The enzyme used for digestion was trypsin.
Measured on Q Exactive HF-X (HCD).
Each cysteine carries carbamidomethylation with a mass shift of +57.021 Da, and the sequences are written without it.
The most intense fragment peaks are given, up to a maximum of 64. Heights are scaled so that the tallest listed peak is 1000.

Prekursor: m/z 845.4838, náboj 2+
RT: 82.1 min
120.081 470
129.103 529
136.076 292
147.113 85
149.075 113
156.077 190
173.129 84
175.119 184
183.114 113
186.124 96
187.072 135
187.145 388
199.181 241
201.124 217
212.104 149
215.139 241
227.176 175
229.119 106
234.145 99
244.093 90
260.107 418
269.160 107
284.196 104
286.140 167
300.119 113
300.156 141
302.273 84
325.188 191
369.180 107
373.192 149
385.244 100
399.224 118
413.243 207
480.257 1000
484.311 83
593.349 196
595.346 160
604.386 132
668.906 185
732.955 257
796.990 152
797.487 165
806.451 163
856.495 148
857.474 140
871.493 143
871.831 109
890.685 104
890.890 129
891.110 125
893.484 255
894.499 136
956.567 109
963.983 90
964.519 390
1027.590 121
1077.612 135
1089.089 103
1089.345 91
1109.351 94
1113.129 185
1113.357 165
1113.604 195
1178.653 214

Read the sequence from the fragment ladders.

Precursor at m/z 845.4838 and 2+, hence neutral mass 1688.953 Da.

Starting from water plus a proton (19.018), the y series reads from the C-terminus:
y1 156.077: +137.059 = H
y2 269.160: +113.083 = L/I
y4 480.257: +211.097 = perhaps N + P (order unknown)
y5 593.349: +113.092 = L/I
y? 806.451: +213.102 = perhaps N + V (order unknown)
y? 893.484: +87.033 = S
y? 964.519: +71.035 = A
y? 1077.612: +113.093 = L/I
y? 1178.653: +101.041 = T
Remaining mass between the last y ion and MH+: 511.31 = an unassigned stretch

b ladder, read from the N-terminal end, beginning with a proton (1.007):
b2 227.176: +226.169 = a mass that would fit L/I + L/I
b3 284.196: +57.020 = G
b4 413.243: +129.047 = E
b? 797.487: +384.244 = an unassigned stretch

Between the cleavages of b 413.243 and y 1178.653, by the precursor mass: 99.07 = V

Putting the steps together: [226.169]GEVTLAS[213.102]L[211.097]LH. This is not a full sequence. L is written for L/I.

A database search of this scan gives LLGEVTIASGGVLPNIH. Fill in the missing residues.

226.169 = LL (calculated 226.168)
213.102 = GGV (calculated 213.111)
211.097 = PN (calculated 211.096)
Calculated mass 1688.946 Da; observed 1688.953 Da.

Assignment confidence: 0.99
Annotation:
480.257  y4
964.519  y10
893.484  y9
199.181  a2
1178.653  y12
413.243  b4
593.349  y5
325.188  internal-LPN
156.077  y1
227.176  b2
286.140  internal-GEV
797.487  b8
806.451  y8
595.346  b6-H2O
300.156  internal-LGE
1077.612  y11
399.224  internal-LGEV
269.160  y2
284.196  b3
385.244  a4